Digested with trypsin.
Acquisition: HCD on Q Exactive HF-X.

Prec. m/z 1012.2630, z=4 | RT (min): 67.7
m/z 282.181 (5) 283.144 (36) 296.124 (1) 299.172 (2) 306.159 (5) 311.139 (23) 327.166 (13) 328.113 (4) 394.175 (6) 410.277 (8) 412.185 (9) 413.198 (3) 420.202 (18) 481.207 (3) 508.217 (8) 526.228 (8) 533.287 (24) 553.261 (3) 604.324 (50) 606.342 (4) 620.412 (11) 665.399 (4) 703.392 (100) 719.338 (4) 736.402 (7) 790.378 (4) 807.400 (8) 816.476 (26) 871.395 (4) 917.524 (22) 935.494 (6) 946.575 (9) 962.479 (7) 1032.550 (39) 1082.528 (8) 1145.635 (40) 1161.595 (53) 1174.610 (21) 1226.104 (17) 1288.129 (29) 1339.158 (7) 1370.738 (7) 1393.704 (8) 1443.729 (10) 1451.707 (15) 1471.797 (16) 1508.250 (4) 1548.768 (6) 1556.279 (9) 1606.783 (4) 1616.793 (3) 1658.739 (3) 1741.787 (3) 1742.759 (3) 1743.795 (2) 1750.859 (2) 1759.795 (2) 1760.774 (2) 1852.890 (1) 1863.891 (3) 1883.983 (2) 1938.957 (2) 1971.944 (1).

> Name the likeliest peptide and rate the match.
* FYTNPIAKPIPQTPESVGNKNNSSSNVEDTIVALNMR | 99%

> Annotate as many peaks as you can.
{"282.181": "internal-PIA", "283.144": "a(2)", "299.172": "internal-ALN", "306.159": "y(2)", "311.139": "b(2)", "327.166": "internal-PQT", "394.175": "b(3)-18", "410.277": "internal-PIAK", "412.185": "b(3)", "420.202": "y(3)", "508.217": "b(4)-18", "526.228": "b(4)", "533.287": "y(4)", "553.261": "internal-PQTPE", "604.324": "y(5)", "620.412": "internal-PIAKPI", "703.392": "y(6)", "719.338": "b(6)-17", "736.402": "b(13)^2+", "790.378": "b(7)-17", "807.400": "b(7)", "816.476": "y(7)", "917.524": "y(8)", "935.494": "b(8)", "962.479": "b(27)^3+", "1032.550": "b(9)", "1145.635": "b(10)", "1161.595": "y(10)", "1288.129": "y(24)^2+", "1370.738": "b(12)", "1393.704": "b(26)^2+", "1443.729": "y(13)-18", "1471.797": "b(13)", "1548.768": "y(14)", "1556.279": "y(29)^2+", "1606.783": "b(30)-18^2+", "1863.891": "y(17)", "1883.983": "b(17)"}

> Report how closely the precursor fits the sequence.
Referenced to the computed m/z of 1012.2626, the error is +0.3 ppm.

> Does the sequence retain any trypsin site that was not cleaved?
The number of missed sites is 1: after K20.

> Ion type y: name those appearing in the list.
y2, y3, y4, y5, y6, y7, y8, y10, y14, y17, y24 and y29.